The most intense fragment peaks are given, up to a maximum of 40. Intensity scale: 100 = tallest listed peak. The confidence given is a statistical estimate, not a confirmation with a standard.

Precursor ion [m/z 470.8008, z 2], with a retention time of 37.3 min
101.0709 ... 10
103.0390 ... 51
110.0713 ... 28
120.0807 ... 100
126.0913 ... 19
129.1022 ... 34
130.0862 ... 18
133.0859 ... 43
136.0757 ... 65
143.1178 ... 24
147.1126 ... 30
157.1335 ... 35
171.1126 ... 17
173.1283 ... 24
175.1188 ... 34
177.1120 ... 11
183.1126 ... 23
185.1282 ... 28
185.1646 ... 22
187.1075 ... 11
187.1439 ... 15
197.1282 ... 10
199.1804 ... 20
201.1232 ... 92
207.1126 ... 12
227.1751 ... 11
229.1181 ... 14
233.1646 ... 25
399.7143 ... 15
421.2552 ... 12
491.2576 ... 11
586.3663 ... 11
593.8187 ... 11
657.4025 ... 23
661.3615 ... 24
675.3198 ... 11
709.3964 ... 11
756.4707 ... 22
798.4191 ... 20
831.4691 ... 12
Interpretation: ALVALVAGAR, low; else LAVVAQAIR, very low; else LGLAGALIGR, very low; else IAVALQGLR, very low
More than one sequence is compatible with the scan.
Precursor neutral mass: 939.587 Da
Identified fragments, assuming the first: 157.1335: a2; 175.1188: y1; 185.1282: b2; 586.3663: y6; 657.4025: y7; 756.4707: y8

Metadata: Digestion enzyme: trypsin. Spectra were acquired by HCD fragmentation; the instrument was Orbitrap Fusion.